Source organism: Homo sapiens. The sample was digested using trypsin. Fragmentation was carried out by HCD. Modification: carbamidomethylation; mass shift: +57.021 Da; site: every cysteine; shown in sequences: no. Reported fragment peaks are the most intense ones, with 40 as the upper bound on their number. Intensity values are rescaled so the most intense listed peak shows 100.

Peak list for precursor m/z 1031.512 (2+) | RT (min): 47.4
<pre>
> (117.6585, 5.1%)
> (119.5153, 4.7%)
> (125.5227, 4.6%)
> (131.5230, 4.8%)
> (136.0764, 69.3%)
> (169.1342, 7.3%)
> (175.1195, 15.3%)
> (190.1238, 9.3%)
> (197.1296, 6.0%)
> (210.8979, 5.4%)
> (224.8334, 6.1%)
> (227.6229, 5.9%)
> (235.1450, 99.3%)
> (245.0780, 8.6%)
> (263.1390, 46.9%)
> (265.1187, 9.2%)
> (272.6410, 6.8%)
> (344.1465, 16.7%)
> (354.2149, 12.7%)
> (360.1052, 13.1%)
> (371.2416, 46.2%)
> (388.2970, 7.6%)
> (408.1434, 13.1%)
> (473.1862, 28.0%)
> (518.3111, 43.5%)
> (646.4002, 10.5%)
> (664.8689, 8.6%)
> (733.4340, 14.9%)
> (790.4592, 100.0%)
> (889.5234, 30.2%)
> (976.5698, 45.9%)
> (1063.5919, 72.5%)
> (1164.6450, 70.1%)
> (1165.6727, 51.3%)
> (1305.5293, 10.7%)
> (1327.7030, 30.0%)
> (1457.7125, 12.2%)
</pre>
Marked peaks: 136.0764 immonium Y, 169.1342 int PV-CO, 175.1195 y_1, 197.1296 int PV, 235.1450 a_2, 245.0780 int DE, 263.1390 b_2, 265.1187 int YT, 344.1465 int LDD, 354.2149 y_3-NH3, 360.1052 int DDE, 371.2416 y_3, 408.1434 int DEY, 473.1862 int LDDE, 518.3111 y_4, 646.4002 y_5, 733.4340 y_6, 790.4592 y_7, 889.5234 y_8, 976.5698 y_9, 1063.5919 y_10, 1164.6450 y_11, 1327.7030 y_12
Assignment: YVLDDEYTSSVGSKFPVR
How sure: 99%
Calculated mass: 2061.0055 Da
Intensity explained: 85%
Backbone bonds with an ion: 12 of 17
Source protein: Tyrosine-protein kinase BTK (BTK, Q06187)
Protein positions: 545-562
Observed mass: 2061.009 Da